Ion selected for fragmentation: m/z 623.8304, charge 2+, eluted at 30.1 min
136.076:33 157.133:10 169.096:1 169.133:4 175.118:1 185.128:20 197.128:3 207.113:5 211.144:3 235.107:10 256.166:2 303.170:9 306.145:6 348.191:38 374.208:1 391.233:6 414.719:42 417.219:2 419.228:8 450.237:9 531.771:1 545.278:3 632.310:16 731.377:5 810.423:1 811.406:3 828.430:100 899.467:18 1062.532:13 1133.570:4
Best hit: IAYAPVSQNQR (99%)
Mass error: -0.3 ppm; Share of listed intensity explained: 96%; Termini: one end was not made by the enzyme; Order taken from the database: N9-Q10
What each peak is:
m/z 175.12: y1
m/z 417.22: y3
m/z 545.28: y4
m/z 632.31: y5
m/z 731.38: y6
m/z 828.43: y7
m/z 414.72: y7^2
m/z 899.47: y8
m/z 450.24: y8^2
m/z 1062.53: y9
m/z 531.77: y9^2
m/z 1133.57: y10
m/z 185.13: b2
m/z 348.19: b3
m/z 419.23: b4
m/z 810.42: y7-18
m/z 811.41: y7-17
m/z 157.13: a2
m/z 391.23: a4
m/z 169.10: int. AP
m/z 169.13: int. PV-28
m/z 197.13: int. PV
m/z 207.11: int. AY-28
m/z 235.11: int. AY
m/z 306.15: int. AYA
m/z 136.08: imm. Y

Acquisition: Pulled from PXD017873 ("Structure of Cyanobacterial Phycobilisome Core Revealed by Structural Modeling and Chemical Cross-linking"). The sample under study is from Synechocystis sp. PCC 6803 substr. GT-S. The study aims to model the structure of the cyanobacterial phycobilisome core and its coupling to the photosystems. Isolated phycobilisome core preparations were cross-linked with an isotope-coded cross-linker, and the cross-links were identified by mass spectrometry. The cross-link restraints were combined with homology modeling. Sample details: treatment: BS3 chemical cross-linking. The proteins had been digested by trypsin. Mass spectrometer: Q Exactive HF.